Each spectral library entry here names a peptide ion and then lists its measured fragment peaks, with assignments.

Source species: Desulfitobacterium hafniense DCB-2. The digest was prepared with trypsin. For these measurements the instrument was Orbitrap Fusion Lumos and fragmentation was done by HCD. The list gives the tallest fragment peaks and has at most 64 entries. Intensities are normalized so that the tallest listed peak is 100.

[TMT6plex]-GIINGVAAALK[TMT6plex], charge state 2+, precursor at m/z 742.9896
175.158 4
176.161 5
178.252 62
188.161 11
228.136 4 internal IN
230.172 100 whole tag
259.199 12 a1+
287.194 89 b1+
325.155 4
342.181 5 internal NGVA
342.717 4
372.284 74 a2+
376.279 85 y1+
396.192 4
399.296 9
400.280 91 b2+
431.224 4
467.230 7
485.370 17 a3+
489.365 46 y2+
513.365 49 b3+
560.402 47 y3+
599.413 7 a4+
627.408 54 b4+
631.440 38 y4+
656.436 5 a5+
679.326 4
684.430 76 b5+
702.477 62 y5+
719.236 4
733.985 8 prec-H2O++
734.475 17 prec-NH3++
755.504 37 a6+
766.470 5 b6-NH3+
783.499 61 b6+
801.547 13 y6+
826.543 5 a7+
837.510 5 b7-NH3+
854.537 69 b7+
858.569 28 y7+
897.579 6 a8+
908.545 6 b8-NH3+
925.573 61 b8+
938.559 5
955.591 6 y8-NH3+
968.613 8 a9+
972.611 42 y8+
979.584 6 b9-NH3+
983.579 8
996.612 56 b9+
1009.982 4
1085.696 30 y9+
1096.663 4
1097.668 4
1109.693 21 b10+
1127.703 7
1198.780 4 y10+
1255.802 14
1309.814 9
1310.819 11
1313.828 4
1326.840 32
1327.839 66
1330.847 22
Confidence: firm, 99%

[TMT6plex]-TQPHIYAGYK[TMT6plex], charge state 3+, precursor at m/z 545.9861
110.072 12 imm H
136.077 9 imm Y
173.151 2
175.158 1
176.161 2
186.155 1
188.162 1
207.115 2 internal YA-CO
207.126 20 internal PH-CO
216.147 4
221.139 1
223.158 1
230.144 3
230.173 22 whole tag
235.110 1 internal YA
235.121 4 internal PH
249.162 4 internal IY-CO
276.164 2
277.158 2 internal IY
287.195 2
292.132 1 internal YAG
303.227 2 a1+
313.211 1
324.199 2
324.691 10
325.207 3
330.238 1
331.222 10 b1+
332.703 1
333.204 100
347.202 33 b4++
348.249 7
376.280 18 y1+
389.747 4
398.229 2
403.745 5 b5++
415.255 4
431.287 7 a2+
441.271 5 b2-H2O+
458.279 1
459.282 90 b2+
485.277 1 b6++
492.794 1
512.310 1
514.853 2
537.359 2
539.345 8 y2+
556.336 6 b3+
596.367 27 y3+
665.401 10 a4+
667.405 31 y4+
693.396 22 b4+
778.486 1 a5+
806.481 1 b5+
830.470 31 y5+
943.555 6 y6+
Confidence: firm, 99%

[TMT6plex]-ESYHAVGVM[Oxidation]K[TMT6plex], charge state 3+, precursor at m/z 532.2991
110.072 52 imm H
110.075 1
110.077 1
136.077 3 imm Y
143.119 3 internal AV-CO
157.099 1 internal VG
171.115 1 internal AV
209.106 2 internal HA
228.137 2 internal AVG
230.163 2 y2-CH4SO++
230.173 11 whole tag
260.208 1
262.162 2 y2++
273.215 2
288.239 2
301.247 2
311.697 1 y3++
331.222 1 a1+
351.697 2
359.217 5 b1+
359.694 30
373.191 1
373.692 79 b4++
376.281 14 y1+
395.213 5
409.211 27 b5++
418.255 3 a2+
428.240 2 b2-H2O+
432.295 2
444.748 5
446.251 21 b2+
458.746 3 b6++
459.319 27 y2-CH4SO+
487.257 6 b7++
522.794 1
523.318 11 y2+
558.389 7 y3-CH4SO+
563.310 1
579.305 2
581.321 22 a3+
588.387 1
591.306 7 b3-H2O+
608.314 2
609.316 100 b3+
614.408 1
615.411 47 y4-CH4SO+
622.388 2 y3+
664.387 1
679.410 13 y4+
714.481 17 y5-CH4SO+
718.382 6 a4+
746.377 11 b4+
778.480 4 y5+
785.519 7 y6-CH4SO+
789.420 1 a5+
817.415 5 b5+
849.518 1 y6+
Confidence: firm, 99%

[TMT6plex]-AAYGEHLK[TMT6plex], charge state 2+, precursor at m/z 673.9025
110.072 17 imm H
136.077 3 imm Y
155.127 5
158.137 4
159.134 4
173.151 6
175.158 3
176.161 6
178.252 6
186.154 7
188.161 10
223.157 6 internal HL-CO
230.172 100 whole tag
230.179 7
251.152 8 internal HL
267.111 4 internal EH
273.215 29 a1+
301.210 49 b1+
306.122 4 internal GEH-H2O
324.133 11 internal GEH
344.253 20 a2+
372.248 54 b2+
376.279 63 y1+
429.723 3 b6++
459.203 5
468.296 4
469.296 4
472.305 3
487.198 6 internal YGEH
489.365 45 y2+
507.318 15 a3+
530.240 5
535.313 29 b3+
558.236 6
572.287 4
592.335 23 b4+
600.283 4
626.424 44 y3+
629.273 3
654.362 3
664.896 5 prec-H2O++
671.320 5
693.383 34 a5+
700.311 4
721.378 81 b5+
755.468 8 y4+
812.490 31 y5+
830.443 31 a6+
858.439 61 b6+
943.528 9 a7+
971.524 20 b7+
975.554 25 y6+
989.534 11
1030.539 4
1032.536 4
1046.593 25 y7+
1117.630 19
1170.658 4
1171.648 11
1174.655 9
1188.669 53
1189.667 65
1191.677 34
1192.675 44
Confidence: firm, 99%

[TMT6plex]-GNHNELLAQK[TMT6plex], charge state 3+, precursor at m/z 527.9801
110.072 16 imm H
157.135 2
199.182 2 internal LL-CO
216.100 3 internal NE-CO
226.084 4 internal NE-H2O
227.178 1 internal LL
230.172 23 whole tag
244.095 6 internal NE
244.160 2 y2-NH3++
247.142 2
252.112 2 internal NH
255.656 24
260.648 1 b3-H2O++
261.140 2 b3-NH3++
269.653 31 b3++
278.167 3
287.195 3 b1+
304.164 4
304.221 2
312.678 7
317.670 3 b4-H2O++
318.162 9 b4-NH3++
326.675 73 b4++
339.170 3 internal NEL-H2O
357.180 3 internal NEL
368.687 6
373.244 6 a2+
373.679 2
376.280 32 y1+
377.200 22
382.192 3 b5-H2O++
382.684 19 b5-NH3++
391.197 100 b5++
401.239 32 b2+
416.224 3
424.737 3
425.229 12
433.742 6
438.735 1 b6-H2O++
439.227 6 b6-NH3++
447.740 16 b6++
486.329 3 y2-H2O+
487.313 11 y2-NH3+
504.340 33 y2+
510.304 16 a3+
521.273 4 b3-NH3+
538.299 37 b3+
540.340 2
555.326 3
558.351 3 y3-NH3+
575.378 66 y3+
624.348 1 a4+
652.344 7 b4+
671.438 1 y4-NH3+
688.463 37 y4+
698.447 1
753.392 4 a5+
764.361 1 b5-NH3+
781.387 9 b5+
801.548 9 y5+
849.451 2
866.477 2 a6+
894.472 4 b6+
930.591 3 y6+
Confidence: firm, 99%